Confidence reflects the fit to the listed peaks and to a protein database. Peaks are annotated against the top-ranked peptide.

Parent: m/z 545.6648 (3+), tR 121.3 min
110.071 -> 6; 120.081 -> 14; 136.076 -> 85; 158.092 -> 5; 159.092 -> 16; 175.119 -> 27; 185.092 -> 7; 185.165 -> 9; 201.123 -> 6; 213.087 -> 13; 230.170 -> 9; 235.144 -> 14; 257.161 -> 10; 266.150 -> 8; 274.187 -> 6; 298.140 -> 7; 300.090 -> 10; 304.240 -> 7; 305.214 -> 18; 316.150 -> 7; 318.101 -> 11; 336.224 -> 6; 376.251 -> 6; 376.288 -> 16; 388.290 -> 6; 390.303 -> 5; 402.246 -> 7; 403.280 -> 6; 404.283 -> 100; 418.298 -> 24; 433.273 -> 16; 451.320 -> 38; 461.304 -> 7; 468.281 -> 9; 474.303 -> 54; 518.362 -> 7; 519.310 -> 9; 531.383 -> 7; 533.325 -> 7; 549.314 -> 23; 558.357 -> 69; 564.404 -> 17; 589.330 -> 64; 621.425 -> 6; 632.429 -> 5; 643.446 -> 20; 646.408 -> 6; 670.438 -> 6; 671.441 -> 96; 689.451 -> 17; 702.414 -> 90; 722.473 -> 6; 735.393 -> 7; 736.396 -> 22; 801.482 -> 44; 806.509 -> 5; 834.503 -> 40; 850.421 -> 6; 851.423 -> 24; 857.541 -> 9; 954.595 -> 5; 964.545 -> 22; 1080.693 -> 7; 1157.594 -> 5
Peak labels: y1 (175.119) | y2 (274.187) | y4 (474.303) | y5 (589.330) | y6 (702.414) | y7 (801.482) | y8 (964.545) | b1 (404.283) | b3 (558.357) | b4 (671.441) | b5 (834.503) | y1-NH3 (158.092) | y2-NH3 (257.161) | a1 (376.288) | a4 (643.446) | a5 (806.509) | SI internal (201.123) | IDS-H2O internal (298.140) | IDS internal (316.150) | Imm-Y (136.076) | intact tag (305.214)
Rank 1: (+304.21)-VPGLYVIDSIVR
Certainty: almost certain
Chemical formula: C70[13C]7H128N16[15N]2O20
Monoisotopic mass: 1633.9728 Da
Intensity explained: 63%
Bond coverage: 9 of 11
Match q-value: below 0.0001

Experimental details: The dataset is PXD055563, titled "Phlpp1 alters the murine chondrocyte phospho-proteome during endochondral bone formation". The material is from Mus musculus. The sample: material: chondrocytes; extract: total protein (unenriched); fraction: 05. The digesting enzyme was trypsin. Mass spectrometer used: Orbitrap Fusion Lumos.